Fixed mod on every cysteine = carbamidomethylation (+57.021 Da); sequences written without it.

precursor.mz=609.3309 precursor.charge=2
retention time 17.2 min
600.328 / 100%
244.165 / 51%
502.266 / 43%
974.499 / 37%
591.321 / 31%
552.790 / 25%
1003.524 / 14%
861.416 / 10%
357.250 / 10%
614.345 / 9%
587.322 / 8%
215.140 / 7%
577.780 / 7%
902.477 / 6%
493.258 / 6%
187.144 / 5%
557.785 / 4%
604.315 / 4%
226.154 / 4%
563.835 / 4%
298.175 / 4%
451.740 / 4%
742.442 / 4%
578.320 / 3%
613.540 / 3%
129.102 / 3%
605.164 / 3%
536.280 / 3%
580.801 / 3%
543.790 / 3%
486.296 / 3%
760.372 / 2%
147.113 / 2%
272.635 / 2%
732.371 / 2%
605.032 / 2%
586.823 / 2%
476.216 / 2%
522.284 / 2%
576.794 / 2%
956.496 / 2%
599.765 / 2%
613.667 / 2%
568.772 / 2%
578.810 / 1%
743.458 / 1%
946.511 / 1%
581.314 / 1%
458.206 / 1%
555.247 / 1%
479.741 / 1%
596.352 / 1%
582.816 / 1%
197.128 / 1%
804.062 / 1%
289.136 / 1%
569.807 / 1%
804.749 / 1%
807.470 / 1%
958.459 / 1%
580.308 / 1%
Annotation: {"147.113": "y1 +K", "244.165": "y2 +P", "357.250": "y3 +L", "486.296": "y4 +E", "614.345": "y5 +Q", "742.442": "y6 +K", "902.477": "y7 +C", "451.740": "y7++", "1003.524": "y8 +T", "502.266": "y8++", "552.790": "y9++ +T", "215.140": "b2 +LT", "476.216": "b4 +TC", "604.315": "b5 +K", "732.371": "b6 +Q", "861.416": "b7 +E", "974.499": "b8 +L", "536.280": "b9++ +P", "129.102": "y1-H2O", "226.154": "y2-H2O", "493.258": "y8-H2O++", "543.790": "y9-H2O++", "197.128": "b2-H2O", "298.175": "b3-H2O", "458.206": "b4-H2O", "956.496": "b8-H2O", "187.144": "a2", "600.328": "precursor-H2O++", "289.136": "int. CK"}
Sequence: LTTCKQELPK - 99%
Chemical formula: C52H92N14O17S; Theoretical neutral mass: 1216.6486 Da; Mass error: -1.1 ppm; Intensity explained: 79%; Measured neutral mass: 1216.647 Da; Order not shown by the fragments: none

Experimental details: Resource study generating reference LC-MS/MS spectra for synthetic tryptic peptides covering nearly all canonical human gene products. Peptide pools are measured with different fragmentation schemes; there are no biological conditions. Experimental condition: run type: standard. Ion dissociation was performed by HCD. The sample consists of synthetic peptides.